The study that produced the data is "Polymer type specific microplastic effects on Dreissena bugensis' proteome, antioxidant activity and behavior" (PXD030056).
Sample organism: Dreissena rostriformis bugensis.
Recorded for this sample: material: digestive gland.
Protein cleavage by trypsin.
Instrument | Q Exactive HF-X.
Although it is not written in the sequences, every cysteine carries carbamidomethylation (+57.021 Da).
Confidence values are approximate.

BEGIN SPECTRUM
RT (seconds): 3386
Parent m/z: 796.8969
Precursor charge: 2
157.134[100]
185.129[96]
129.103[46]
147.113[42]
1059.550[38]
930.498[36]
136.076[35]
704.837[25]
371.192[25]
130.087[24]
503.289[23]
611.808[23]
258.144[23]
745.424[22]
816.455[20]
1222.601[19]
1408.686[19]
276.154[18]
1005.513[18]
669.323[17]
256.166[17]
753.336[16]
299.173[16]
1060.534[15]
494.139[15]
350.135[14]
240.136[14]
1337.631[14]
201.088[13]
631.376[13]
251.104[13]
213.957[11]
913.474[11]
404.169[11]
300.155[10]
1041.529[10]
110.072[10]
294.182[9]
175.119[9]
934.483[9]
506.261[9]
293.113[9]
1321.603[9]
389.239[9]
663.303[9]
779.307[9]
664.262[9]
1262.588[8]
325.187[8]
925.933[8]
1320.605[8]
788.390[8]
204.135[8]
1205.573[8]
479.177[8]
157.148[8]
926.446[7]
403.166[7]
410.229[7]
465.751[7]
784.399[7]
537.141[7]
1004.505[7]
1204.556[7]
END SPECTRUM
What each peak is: 147.11 -> y1 +K, 276.15 -> y2 +E, 389.24 -> y3 +L, 503.29 -> y4 +N, 631.38 -> y5 +K, 745.42 -> y6 +N, 816.46 -> y7 +A, 930.50 -> y8 +N, 465.75 -> y8 2+, 1059.55 -> y9 +E, 1222.60 -> y10 +Y, 611.81 -> y10 2+, 1337.63 -> y11 +D, 669.32 -> y11 2+, 1408.69 -> y12 +A, 704.84 -> y12 2+, 185.13 -> b2 +AL, 256.17 -> b3 +A, 371.19 -> b4 +D, 663.30 -> b6 +YE, 1204.56 -> b11, 129.10 -> y1-H2O, 130.09 -> y1-NH3, 258.14 -> y2-H2O, 913.47 -> y8-NH3, 1041.53 -> y9-H2O, 1205.57 -> y10-NH3, 1320.61 -> y11-NH3, 157.13 -> a2, 788.39 -> p-NH3 2+, 293.11 -> internal YE, 300.16 -> internal LAD, 350.14 -> internal ADY, 479.18 -> internal ADYE, 136.08 -> imm(Y), 1321.60 -> y11-NH3 isotope
Candidate: ALADYENANKNLEK
ID confidence: confident
Chemical formula: C68H109N19O25
Error: -3.1 ppm
Matched intensity: 74%